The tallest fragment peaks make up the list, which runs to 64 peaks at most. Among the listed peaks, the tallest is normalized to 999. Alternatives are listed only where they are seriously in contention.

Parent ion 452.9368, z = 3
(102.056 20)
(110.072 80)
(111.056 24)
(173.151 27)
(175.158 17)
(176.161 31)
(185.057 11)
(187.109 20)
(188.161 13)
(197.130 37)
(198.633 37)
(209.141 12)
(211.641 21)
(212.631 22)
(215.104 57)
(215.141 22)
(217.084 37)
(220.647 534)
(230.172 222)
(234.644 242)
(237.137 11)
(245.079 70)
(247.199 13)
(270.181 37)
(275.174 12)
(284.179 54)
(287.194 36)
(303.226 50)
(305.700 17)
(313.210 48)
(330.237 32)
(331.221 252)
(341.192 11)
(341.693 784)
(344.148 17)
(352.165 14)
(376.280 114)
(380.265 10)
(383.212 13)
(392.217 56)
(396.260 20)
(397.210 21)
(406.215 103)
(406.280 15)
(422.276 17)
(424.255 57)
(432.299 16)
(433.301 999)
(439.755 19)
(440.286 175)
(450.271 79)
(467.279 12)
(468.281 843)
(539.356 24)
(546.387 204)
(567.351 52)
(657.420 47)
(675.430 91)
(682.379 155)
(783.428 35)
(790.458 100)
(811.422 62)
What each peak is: 376.280 = y1, 433.301 = y2, 546.387 = y3, 675.430 = y4, 790.458 = y5, 331.221 = b1, 468.281 = b2, 234.644 = b2^2+, 567.351 = b3, 284.179 = b3^2+, 682.379 = b4, 341.693 = b4^2+, 811.422 = b5, 406.215 = b5^2+, 657.420 = y4-H2O, 450.271 = b2-H2O, 275.174 = b3-H2O^2+, 397.210 = b5-H2O^2+, 303.226 = a1, 440.286 = a2, 539.356 = a3, 783.428 = a5, 187.109 = VD-CO internal, 209.141 = HV-CO internal, 215.104 = VD internal, 217.084 = DE-CO internal, 237.137 = HV internal, 245.079 = DE internal, 344.148 = VDE internal, 352.165 = HVD internal, 102.056 = immonium E, 110.072 = immonium H, 230.172 = intact tag
Sequence: (+229.16)-THVDEIGK(+229.16) (very high, 99%)
Elemental formula: C54[13C]8H103N13[15N]2O18; Calculated monoisotopic mass: 1355.7815 Da; Precursor mass error: +5.2 ppm; Share of listed intensity explained: 81%; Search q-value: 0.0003; Protein: Type IV pilus assembly PilZ (Dhaf_4131, B8FTP8); Location: 28-35; Organism: Desulfitobacterium hafniense; Precursor neutral mass: 1355.789 Da; Order taken from the database: none

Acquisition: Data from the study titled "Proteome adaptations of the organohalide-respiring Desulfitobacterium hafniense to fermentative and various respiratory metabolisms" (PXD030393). Organism of origin: Desulfitobacterium hafniense DCB-2. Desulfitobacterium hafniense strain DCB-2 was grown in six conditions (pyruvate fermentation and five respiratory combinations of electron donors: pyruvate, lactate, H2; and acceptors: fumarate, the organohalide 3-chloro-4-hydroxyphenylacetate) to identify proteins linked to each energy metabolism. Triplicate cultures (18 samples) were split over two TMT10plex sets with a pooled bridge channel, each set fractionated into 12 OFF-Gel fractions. Sample conditions: strain: DCB-2; material: cells; extract: OFF-Gel peptide fraction; fraction: 05. The peptides come from proteins digested with trypsin. The peptide ions were fragmented by HCD; the mass spectrometer was Orbitrap Fusion Lumos.